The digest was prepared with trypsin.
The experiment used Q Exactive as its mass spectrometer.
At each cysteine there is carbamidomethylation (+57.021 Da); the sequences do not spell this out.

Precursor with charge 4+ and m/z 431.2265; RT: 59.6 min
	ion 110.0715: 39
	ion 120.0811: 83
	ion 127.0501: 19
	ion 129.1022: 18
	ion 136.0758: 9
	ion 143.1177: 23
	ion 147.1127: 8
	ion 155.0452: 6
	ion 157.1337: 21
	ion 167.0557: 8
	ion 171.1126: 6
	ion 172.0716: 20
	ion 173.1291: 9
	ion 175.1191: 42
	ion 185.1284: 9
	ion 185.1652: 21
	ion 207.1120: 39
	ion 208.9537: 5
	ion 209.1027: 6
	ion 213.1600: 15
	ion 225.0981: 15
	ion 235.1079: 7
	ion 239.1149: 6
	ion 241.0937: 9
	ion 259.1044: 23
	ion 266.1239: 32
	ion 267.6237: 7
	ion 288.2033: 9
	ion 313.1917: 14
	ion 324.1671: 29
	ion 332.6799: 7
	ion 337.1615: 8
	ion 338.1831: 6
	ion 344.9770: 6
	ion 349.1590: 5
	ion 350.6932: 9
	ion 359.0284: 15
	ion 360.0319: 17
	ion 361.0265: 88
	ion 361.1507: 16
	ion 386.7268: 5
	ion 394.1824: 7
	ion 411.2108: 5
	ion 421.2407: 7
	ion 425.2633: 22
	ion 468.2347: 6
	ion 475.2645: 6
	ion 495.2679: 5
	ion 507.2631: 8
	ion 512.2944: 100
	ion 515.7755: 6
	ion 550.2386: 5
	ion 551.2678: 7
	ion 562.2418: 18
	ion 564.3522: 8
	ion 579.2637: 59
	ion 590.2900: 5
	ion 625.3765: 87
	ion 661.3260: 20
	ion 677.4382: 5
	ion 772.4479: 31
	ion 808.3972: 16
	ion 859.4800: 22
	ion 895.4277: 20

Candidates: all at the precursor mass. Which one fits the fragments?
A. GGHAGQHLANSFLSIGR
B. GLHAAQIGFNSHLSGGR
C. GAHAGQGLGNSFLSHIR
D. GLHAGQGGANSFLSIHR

Chosen: C (GAHAGQGLGNSFLSHIR). Matching the b and y ions to the spectrum gives 1 for A, 2 for B, 14 for C and 9 for D.

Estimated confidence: near certain, 99%
Fragment annotation:
| m/z | ion |
|---|---|
| 110.0715 | immonium H |
| 120.0811 | immonium F |
| 143.1177 | int. GL-CO |
| 171.1126 | int. GL |
| 172.0716 | int. GN |
| 175.1191 | y1 |
| 207.1120 | int. SF-CO |
| 209.1027 | int. AH |
| 225.0981 | int. SH |
| 235.1079 | int. SF |
| 241.0937 | int. GNS-H2O |
| 259.1044 | int. GNS |
| 266.1239 | b3 |
| 288.2033 | y2 |
| 313.1917 | y5++ |
| 337.1615 | b4 |
| 338.1831 | int. LSH |
| 386.7268 | y6++ |
| 394.1824 | b5 |
| 421.2407 | y7-H2O++ |
| 425.2633 | y3 |
| 495.2679 | y4-NH3 |
| 507.2631 | y9-NH3++ |
| 512.2944 | y4 |
| 515.7755 | y9++ |
| 551.2678 | a7 |
| 562.2418 | b7-NH3 |
| 579.2637 | b7 |
| 625.3765 | y5 |
| 772.4479 | y6 |
| 859.4800 | y7 |